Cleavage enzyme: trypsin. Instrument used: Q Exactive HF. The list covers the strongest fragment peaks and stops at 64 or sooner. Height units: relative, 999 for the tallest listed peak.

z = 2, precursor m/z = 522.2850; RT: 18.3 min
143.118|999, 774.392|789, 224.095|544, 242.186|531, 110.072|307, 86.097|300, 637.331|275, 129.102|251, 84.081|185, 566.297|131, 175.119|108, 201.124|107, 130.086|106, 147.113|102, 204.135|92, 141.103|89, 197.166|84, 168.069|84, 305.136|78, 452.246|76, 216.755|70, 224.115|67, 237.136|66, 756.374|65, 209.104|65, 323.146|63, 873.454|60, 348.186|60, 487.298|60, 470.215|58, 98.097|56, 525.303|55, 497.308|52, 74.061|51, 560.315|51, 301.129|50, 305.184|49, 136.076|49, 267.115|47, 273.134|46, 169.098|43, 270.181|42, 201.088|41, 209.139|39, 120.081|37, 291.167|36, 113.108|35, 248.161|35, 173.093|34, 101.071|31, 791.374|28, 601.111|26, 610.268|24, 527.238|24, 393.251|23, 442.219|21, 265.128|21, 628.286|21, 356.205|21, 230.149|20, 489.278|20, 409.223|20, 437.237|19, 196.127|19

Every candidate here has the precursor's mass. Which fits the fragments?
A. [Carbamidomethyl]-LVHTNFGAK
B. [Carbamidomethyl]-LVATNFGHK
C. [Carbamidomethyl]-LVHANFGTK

Final answer: C, [Carbamidomethyl]-LVHANFGTK.

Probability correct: 85%
Fragment annotation:
imm. T	74.061
imm. K-NH3	84.081
imm. L/I	86.097
imm. H	110.072
imm. F	120.081
y1-H2O+	129.102
y1-NH3+	130.086
a1+	143.118
y1+	147.113
int(HA)	209.104
int(VH-CO)	209.139
y2-H2O+	230.149
int(VH)	237.136
a2+	242.186
y2+	248.161
b2+	270.181
y3+	305.184
int(HAN)	323.146
y8++	437.237
y4+	452.246
int(HANF)	470.215
y5+	566.297
y6+	637.331
y7-H2O+	756.374
y7+	774.392
y8+	873.454